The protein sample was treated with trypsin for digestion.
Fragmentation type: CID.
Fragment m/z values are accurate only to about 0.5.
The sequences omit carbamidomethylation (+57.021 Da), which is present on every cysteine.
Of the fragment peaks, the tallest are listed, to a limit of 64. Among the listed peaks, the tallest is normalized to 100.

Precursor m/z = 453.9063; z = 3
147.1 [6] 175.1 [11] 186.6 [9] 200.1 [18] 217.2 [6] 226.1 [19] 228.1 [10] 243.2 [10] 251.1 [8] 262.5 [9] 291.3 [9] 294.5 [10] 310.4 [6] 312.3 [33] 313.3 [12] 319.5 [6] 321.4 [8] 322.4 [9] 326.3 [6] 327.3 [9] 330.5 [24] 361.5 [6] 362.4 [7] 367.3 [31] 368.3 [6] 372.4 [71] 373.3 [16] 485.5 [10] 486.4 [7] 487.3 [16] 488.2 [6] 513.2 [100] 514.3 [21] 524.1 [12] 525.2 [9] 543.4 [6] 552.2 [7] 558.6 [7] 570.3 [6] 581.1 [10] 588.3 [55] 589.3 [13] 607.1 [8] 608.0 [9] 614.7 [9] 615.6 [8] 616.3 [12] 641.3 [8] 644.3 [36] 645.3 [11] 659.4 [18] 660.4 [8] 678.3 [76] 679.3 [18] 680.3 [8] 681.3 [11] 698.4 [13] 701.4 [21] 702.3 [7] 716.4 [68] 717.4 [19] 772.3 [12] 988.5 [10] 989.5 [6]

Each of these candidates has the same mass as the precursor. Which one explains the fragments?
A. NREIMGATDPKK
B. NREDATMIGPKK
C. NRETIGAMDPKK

A, NREIMGATDPKK.

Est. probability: 99%
Peak identities: [(147.1, "y1"), (186.6, "y3++"), (243.2, "a2"), (330.5, "y6++"), (372.4, "y3"), (373.3, "y3 M+1"), (487.3, "y4"), (488.2, "y4 M+1"), (513.2, "b4"), (514.3, "b4 M+1"), (543.4, "b10++"), (570.3, "y5-H2O"), (588.3, "y5"), (589.3, "y5 M+1"), (616.3, "a5"), (641.3, "y6-H2O"), (644.3, "b5"), (645.3, "b5 M+1"), (659.4, "y6"), (660.4, "y6 M+1"), (698.4, "y7-H2O"), (701.4, "b6"), (702.3, "b6 M+1"), (716.4, "y7"), (717.4, "y7 M+1"), (772.3, "b7"), (988.5, "b9"), (989.5, "b9 M+1")]